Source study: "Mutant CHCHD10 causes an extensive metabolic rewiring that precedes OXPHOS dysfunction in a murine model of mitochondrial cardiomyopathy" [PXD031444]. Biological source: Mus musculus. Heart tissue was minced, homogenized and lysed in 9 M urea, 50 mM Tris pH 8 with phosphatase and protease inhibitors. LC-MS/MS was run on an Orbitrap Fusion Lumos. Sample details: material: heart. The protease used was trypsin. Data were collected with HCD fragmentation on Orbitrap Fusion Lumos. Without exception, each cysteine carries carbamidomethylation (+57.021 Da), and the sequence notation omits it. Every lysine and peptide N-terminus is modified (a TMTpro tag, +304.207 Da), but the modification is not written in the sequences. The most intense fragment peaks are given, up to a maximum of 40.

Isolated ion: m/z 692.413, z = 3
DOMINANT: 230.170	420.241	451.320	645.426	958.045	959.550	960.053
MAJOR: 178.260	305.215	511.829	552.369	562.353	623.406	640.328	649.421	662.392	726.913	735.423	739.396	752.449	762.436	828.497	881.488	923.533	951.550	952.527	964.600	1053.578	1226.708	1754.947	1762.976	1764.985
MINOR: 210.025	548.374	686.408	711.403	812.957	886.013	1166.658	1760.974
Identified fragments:
  451.320 y1
  552.369 y2
  623.406 y3
  752.449 y4
  881.488 y5
  952.527 y6
  1053.578 y7
  1166.658 y8
  828.497 y10^2+
  420.241 b1
  511.829 b4^2+
  562.353 b5^2+
  662.392 b7^2+
  726.913 b8^2+
  762.436 b9^2+
  812.957 b10^2+
  735.423 y4-NH3
  686.408 precursor-H2O^3+
  305.215 whole tag
Likeliest peptide: DGKITAEEATK (confidence 99%)
Mods: only the fixed ones; Intensity explained: 38%; Protein's organism: Mus musculus; Residues whose order the peaks leave open: G2-K3